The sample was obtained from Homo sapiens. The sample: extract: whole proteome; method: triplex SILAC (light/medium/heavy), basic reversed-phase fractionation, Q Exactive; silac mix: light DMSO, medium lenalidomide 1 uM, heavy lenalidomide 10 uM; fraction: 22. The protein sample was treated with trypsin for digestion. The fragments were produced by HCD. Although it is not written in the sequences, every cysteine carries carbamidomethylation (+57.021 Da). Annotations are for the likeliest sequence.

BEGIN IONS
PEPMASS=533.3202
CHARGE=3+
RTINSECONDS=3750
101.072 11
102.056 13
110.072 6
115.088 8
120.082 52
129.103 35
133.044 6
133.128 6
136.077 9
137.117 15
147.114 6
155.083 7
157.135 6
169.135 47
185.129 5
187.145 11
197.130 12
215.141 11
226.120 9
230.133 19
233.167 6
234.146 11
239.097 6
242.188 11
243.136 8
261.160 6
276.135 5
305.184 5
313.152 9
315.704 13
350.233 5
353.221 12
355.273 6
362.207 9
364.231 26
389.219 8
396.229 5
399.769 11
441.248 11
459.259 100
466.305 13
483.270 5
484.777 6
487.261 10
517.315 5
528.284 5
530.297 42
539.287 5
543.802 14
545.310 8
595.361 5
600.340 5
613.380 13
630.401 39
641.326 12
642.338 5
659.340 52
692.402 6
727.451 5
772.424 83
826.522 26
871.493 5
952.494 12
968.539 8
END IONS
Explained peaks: 101.072 = imm(Q) | 102.056 = imm(E) | 120.082 = imm(F) | 129.103 = y1-H2O | 147.114 = y1 | 155.083 = PG internal | 169.135 = b3-H2O^2 | 197.130 = PV internal | 215.141 = IE-CO internal | 226.120 = QP internal | 230.133 = y5^2 | 233.167 = IF-CO internal | 234.146 = y2 | 242.188 = b2 | 243.136 = IE internal | 261.160 = IF internal | 276.135 = FQ internal | 305.184 = y3 | 313.152 = PGAS internal | 315.704 = b5^2 | 355.273 = b3 | 362.207 = y4 | 364.231 = b6^2 | 389.219 = IFQ internal | 441.248 = y5-H2O | 459.259 = y5 | 484.777 = y10^2 | 517.315 = KIFQ internal | 530.297 = y6 | 613.380 = b5-NH3 | 630.401 = b5 | 641.326 = y7-H2O | 659.340 = y7 | 727.451 = b6 | 772.424 = y8 | 826.522 = b7 | 871.493 = y9 | 968.539 = y10
Potential peptides:
1. LKIFQPVIEAPGASK: 99%
Formula: C75H124N18O20
Matched intensity: 79%
Cleavages seen: 12 of 14
Residues whose order the peaks leave open: L1-K2, F4-Q5